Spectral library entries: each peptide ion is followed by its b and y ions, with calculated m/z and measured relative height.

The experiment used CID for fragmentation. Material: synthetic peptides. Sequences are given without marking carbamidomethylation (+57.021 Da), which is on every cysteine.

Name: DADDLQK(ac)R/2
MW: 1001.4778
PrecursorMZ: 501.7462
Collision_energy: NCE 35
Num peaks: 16
175.119 130 y1
187.071 210 b2
293.687 20 y4^2+
302.098 190 b3
345.224 450 y2
351.201 20 y5^2+
408.714 599 y6^2+
417.125 250 b4
444.233 60 y7^2+
473.283 999 y3
530.209 420 b5
586.367 340 y4
658.268 160 b6
701.394 410 y5
816.421 509 y6
828.373 180 b7

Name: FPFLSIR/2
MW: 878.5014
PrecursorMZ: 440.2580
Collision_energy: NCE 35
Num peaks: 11
175.119 20 y1
245.128 150 b2
288.203 20 y2
318.197 80 y5^2+
366.724 999 y6^2+
375.235 180 y3
392.197 60 b3
488.319 160 y4
505.281 40 b4
635.388 519 y5
732.440 90 y6

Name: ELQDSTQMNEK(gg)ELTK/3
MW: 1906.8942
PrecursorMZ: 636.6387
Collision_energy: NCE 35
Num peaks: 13
248.160 10 y2
361.245 10 y3
366.716 20 y5^2+
431.237 30 y6^2+
488.259 90 y7^2+
490.287 20 y4
553.779 150 y8^2+
617.808 80 y9^2+
668.332 190 y10^2+
711.848 230 y11^2+
732.425 10 y5
769.362 999 y12^2+
833.391 130 y13^2+

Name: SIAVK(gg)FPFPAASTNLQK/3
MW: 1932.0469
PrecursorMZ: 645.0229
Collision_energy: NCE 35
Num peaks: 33
201.123 120 b2
272.160 130 b3
275.171 20 y2
371.229 140 b4
380.721 20 b6^2+
388.255 20 y3
429.248 20 b7^2+
465.256 839 y9^2+
502.298 110 y4
538.790 50 y10^2+
551.308 40 b9^2+
586.827 190 b10^2+
603.346 50 y5
613.367 250 b5
622.345 110 b11^2+
660.851 350 y12^2+
665.861 40 b12^2+
690.378 120 y6
716.385 70 b13^2+
760.435 70 b6
761.415 190 y7
773.407 80 b14^2+
781.920 999 y13^2+
829.949 100 b15^2+
831.454 509 y14^2+
832.452 80 y8
866.973 929 y15^2+
893.978 110 b16^2+
929.505 250 y9
1004.556 230 b8
1076.573 30 y10
1173.626 20 y11
1320.695 10 y12

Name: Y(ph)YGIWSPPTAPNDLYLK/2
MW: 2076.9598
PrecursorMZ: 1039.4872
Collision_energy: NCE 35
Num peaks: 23
407.100 40 b2
423.260 20 y3
464.122 70 b3
536.344 20 y4
577.206 70 b4
614.832 80 y11^2+
751.388 20 y13^2+
763.285 180 b5
807.930 10 y14^2+
836.441 20 y15^2+
850.317 200 b6
862.467 220 y7
933.504 90 y8
947.370 20 b7
1131.604 70 y10
1145.470 30 b9
1216.507 70 b10
1228.657 999 y11
1315.689 410 y12
1501.769 180 y13
1542.630 10 b13
1655.714 10 b14
1818.777 10 b15

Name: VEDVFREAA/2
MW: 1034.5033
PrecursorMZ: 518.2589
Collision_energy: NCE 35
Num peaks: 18
161.092 20 y2
229.118 310 b2
290.135 20 y3
344.145 200 b3
373.695 20 b6^2+
438.217 50 b7^2+
443.214 210 b4
446.236 150 y4
468.725 20 y8^2+
473.735 999 b8^2+
590.282 60 b5
593.304 480 y5
692.373 140 y6
746.383 100 b6
807.400 789 y7
875.426 110 b7
936.442 40 y8
946.463 40 b8

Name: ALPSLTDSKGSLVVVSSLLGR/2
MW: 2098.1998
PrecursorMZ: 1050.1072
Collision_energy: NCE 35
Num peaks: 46
458.309 10 y4
529.280 10 b11^2+
545.341 40 y5
565.351 20 y11^2+
583.345 30 b6
632.373 130 y6
635.356 20 b13^2+
657.909 10 y13^2+
684.890 20 b14^2+
698.372 50 b7
701.425 30 y14^2+
731.441 150 y7
734.424 20 b15^2+
758.938 20 y15^2+
785.404 30 b8
809.462 40 y16^2+
821.457 20 b17^2+
830.509 150 y8
866.004 80 y17^2+
877.999 30 b18^2+
909.520 40 y18^2+
913.499 70 b9
929.578 130 y9
934.541 30 b19^2+
958.047 999 y19^2+
963.051 20 b20^2+
970.520 60 b10
1014.589 80 y20^2+
1042.662 70 y10
1057.552 20 b11
1129.694 100 y11
1170.636 30 b12
1186.715 490 y12
1269.705 50 b13
1314.810 90 y13
1368.773 70 b14
1401.842 260 y14
1467.842 70 b15
1516.869 90 y15
1554.874 20 b16
1617.917 130 y16
1754.990 20 b18
1818.033 30 y18
1868.074 30 b19
1915.086 10 y19
1925.095 10 b20

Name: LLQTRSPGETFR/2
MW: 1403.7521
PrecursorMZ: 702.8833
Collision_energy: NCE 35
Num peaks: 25
227.175 67 b2
322.187 67 y2
353.680 44 y6^2+
355.234 55 b3
398.737 22 b7^2+
423.235 611 y3
427.248 33 b8^2+
456.282 355 b4
475.246 55 y8^2+
525.770 44 y9^2+
542.293 22 b10^2+
552.278 55 y4
589.799 78 y10^2+
609.299 144 y5
612.383 466 b5
615.828 22 b11^2+
646.341 233 y11^2+
706.352 122 y6
793.384 766 y7
796.468 44 b7
853.489 100 b8
949.485 377 y8
982.532 999 b9
1083.579 144 b10
1230.648 433 b11

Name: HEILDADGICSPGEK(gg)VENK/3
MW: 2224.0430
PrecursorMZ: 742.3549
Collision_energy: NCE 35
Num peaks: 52
245.137 50 y4^2+
247.142 20 b4^2+
261.156 310 y2
267.109 100 b2
304.656 20 b5^2+
340.174 60 b6^2+
366.206 70 y5^2+
380.193 190 b3
390.198 110 y3
397.688 160 b7^2+
426.198 250 b8^2+
430.727 90 y6^2+
459.238 130 y7^2+
482.740 220 b9^2+
489.267 200 y4
493.277 190 b4
507.764 929 y8^2+
551.280 330 y9^2+
562.756 160 b10^2+
606.272 120 b11^2+
608.304 400 b5
631.296 609 y10^2+
654.798 220 b12^2+
679.341 300 b6
683.309 320 b13^2+
687.838 190 y11^2+
716.348 450 y12^2+
731.405 859 y5
747.830 50 b14^2+
773.862 150 y13^2+
794.368 310 b7
809.380 200 y14^2+
851.389 849 b8
860.447 210 y6
866.894 150 y15^2+
868.899 250 b15^2+
917.469 220 y7
918.433 300 b16^2+
923.436 230 y16^2+
964.473 719 b9
979.978 270 y17^2+
982.955 170 b17^2+
1014.521 999 y8
1039.976 120 b18^2+
1044.499 200 y18^2+
1101.553 450 y9
1124.504 250 b10
1211.536 300 b11
1261.584 200 y10
1308.589 10 b12
1431.690 10 y12
1494.653 30 b14

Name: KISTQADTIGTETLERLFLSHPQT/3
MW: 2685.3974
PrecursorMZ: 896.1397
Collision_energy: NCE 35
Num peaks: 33
345.177 150 y3
482.236 20 y4
549.806 20 y9^2+
569.268 50 y5
629.362 20 b6
682.352 40 y6
721.394 20 y12^2+
744.389 60 b7
785.915 20 y13^2+
829.420 30 y7
836.439 30 y14^2+
845.436 30 b8
864.949 70 y15^2+
872.957 30 b16^2+
921.491 30 y16^2+
929.499 30 b17^2+
942.504 20 y8
958.520 30 b9
972.015 180 y17^2+
1003.034 30 b18^2+
1029.529 130 y18^2+
1059.576 140 b19^2+
1065.047 180 y19^2+
1098.605 30 y9
1103.092 140 b20^2+
1129.077 70 y20^2+
1171.621 999 b21^2+
1179.600 90 y21^2+
1220.148 30 b22^2+
1223.116 539 y22^2+
1227.648 20 y10
1245.632 20 b12
1279.658 230 y23^2+

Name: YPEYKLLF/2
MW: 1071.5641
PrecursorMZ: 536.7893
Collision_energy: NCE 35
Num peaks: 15
166.086 80 y1
261.123 90 b2
279.170 40 y2
390.166 80 b3
397.708 20 b6^2+
454.250 130 b7^2+
455.258 999 y7^2+
520.349 50 y4
553.229 20 b4
681.324 40 b5
683.413 140 y5
794.408 90 b6
812.455 240 y6
907.492 170 b7
909.508 150 y7

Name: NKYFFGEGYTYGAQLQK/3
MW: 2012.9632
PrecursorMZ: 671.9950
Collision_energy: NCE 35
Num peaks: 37
243.145 30 b2
275.171 70 y2
277.142 10 b4^2+
388.255 140 y3
404.222 170 y7^2+
406.208 90 b3
443.708 30 b7^2+
454.745 240 y8^2+
472.219 70 b8^2+
516.314 220 y4
536.277 80 y9^2+
553.277 260 b4
564.788 70 y10^2+
587.351 200 y5
604.275 599 b10^2+
629.309 40 y11^2+
644.373 999 y6
657.820 100 y12^2+
685.806 250 b11^2+
700.345 110 b5
714.317 160 b12^2+
731.354 40 y13^2+
749.836 290 b13^2+
757.367 60 b6
804.888 90 y14^2+
807.436 519 y7
813.865 160 b14^2+
870.407 310 b15^2+
886.409 160 b7
908.484 330 y8
934.436 460 b16^2+
943.431 130 b8
950.467 10 y16^2+
1071.547 20 y9
1106.494 130 b9
1128.568 10 y10
1207.542 80 b10